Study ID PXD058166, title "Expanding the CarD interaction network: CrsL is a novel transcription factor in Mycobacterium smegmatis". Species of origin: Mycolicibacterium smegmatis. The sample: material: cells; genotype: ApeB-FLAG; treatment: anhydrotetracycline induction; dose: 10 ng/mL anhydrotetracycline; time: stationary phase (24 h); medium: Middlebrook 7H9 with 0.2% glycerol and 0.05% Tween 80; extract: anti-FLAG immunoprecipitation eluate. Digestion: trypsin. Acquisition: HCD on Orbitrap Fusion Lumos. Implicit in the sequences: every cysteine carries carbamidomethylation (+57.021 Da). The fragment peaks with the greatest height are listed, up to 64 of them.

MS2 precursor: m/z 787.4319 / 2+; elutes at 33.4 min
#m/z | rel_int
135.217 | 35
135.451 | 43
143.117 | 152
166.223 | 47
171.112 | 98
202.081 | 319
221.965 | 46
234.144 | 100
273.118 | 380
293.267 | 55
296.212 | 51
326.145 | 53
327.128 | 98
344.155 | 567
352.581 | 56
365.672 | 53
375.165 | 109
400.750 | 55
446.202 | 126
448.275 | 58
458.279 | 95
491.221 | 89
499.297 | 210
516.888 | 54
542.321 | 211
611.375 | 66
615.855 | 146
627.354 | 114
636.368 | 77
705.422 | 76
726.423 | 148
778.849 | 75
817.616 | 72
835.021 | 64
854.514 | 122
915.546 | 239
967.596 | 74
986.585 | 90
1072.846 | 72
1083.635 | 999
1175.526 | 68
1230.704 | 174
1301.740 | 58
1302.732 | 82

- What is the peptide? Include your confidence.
  NSAAFPAPIEKTISK
Reliability: 0.99

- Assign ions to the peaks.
  m/z 202.081: b2
m/z 234.144: y2
m/z 273.118: b3
m/z 326.145: b4-H2O
m/z 327.128: b4-NH3
m/z 344.155: b4
m/z 400.750: y7-H2O^2
m/z 448.275: y4
m/z 458.279: y8^2
m/z 491.221: b5
m/z 542.321: y10^2
m/z 615.855: y11^2
m/z 636.368: PAPIEK internal
m/z 915.546: y8
m/z 986.585: y9
m/z 1083.635: y10
m/z 1230.704: y11
m/z 1301.740: y12

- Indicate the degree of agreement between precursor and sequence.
  The calculated m/z comes out at 787.4329, for an error of -1.2 ppm.